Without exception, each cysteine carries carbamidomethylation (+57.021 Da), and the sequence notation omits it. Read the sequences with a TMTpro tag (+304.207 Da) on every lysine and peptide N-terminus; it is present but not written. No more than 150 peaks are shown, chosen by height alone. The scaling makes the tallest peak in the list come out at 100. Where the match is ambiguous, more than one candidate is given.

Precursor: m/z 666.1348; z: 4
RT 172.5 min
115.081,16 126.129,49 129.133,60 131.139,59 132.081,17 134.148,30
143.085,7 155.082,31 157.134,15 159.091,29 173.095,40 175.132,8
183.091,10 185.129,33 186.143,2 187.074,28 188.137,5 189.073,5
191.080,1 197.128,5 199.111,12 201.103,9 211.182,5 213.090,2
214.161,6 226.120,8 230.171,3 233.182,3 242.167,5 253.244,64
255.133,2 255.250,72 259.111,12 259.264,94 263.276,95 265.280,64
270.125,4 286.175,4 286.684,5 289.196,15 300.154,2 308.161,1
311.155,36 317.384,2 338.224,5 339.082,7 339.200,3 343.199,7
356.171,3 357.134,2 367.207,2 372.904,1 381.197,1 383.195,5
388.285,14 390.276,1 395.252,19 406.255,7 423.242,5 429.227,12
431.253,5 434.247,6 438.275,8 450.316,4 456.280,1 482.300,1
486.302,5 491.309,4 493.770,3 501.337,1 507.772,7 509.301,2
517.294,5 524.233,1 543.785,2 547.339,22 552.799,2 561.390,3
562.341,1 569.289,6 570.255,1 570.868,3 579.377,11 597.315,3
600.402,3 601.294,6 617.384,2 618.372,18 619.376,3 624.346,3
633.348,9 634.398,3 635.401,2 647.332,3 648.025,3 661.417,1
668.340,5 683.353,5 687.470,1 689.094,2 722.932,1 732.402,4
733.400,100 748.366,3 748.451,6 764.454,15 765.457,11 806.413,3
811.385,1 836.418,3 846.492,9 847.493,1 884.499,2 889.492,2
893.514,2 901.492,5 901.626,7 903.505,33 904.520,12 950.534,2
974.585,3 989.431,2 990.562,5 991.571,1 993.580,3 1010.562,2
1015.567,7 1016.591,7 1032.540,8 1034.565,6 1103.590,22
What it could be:
  EIADLGEALATAVIPQWQK (high)
Elemental formula: C109[13C]14H199N25[15N]4O35; Theoretical neutral mass: 2660.5034 Da; Precursor error: +2.5 ppm; Matched intensity: 32%; Source protein: Alanine--tRNA ligase (Aars1, G3IG23); Taxon: Cricetulus griseus; Observed mass: 2660.510 Da
Fragment annotation:
126.129: reporter
129.133: reporter
131.139: reporter
134.148: reporter
159.091: Imm-W
286.175: internal-LAT
300.154: internal-IAD
339.200: internal-IPQ
406.255: a1
434.247: b1
547.339: b2
562.341: y2-NH3
579.377: y2
618.372: b3
619.376: b3 13C
733.400: b4
846.492: b5
847.493: b5 13C
893.514: y4
903.505: b6
990.562: y5
991.571: y5 13C
1032.540: b7
1103.590: b8

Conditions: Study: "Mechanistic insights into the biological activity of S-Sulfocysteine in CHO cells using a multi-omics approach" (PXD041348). organism=Cricetulus griseus. Sample details: run type: fraction series; strain: CHO-K1 GS; material: cells; extract: tryptic peptides, high pH reversed-phase fraction; fraction: fraction 3. Proteolysis: trypsin. Spectra from timsTOF Pro.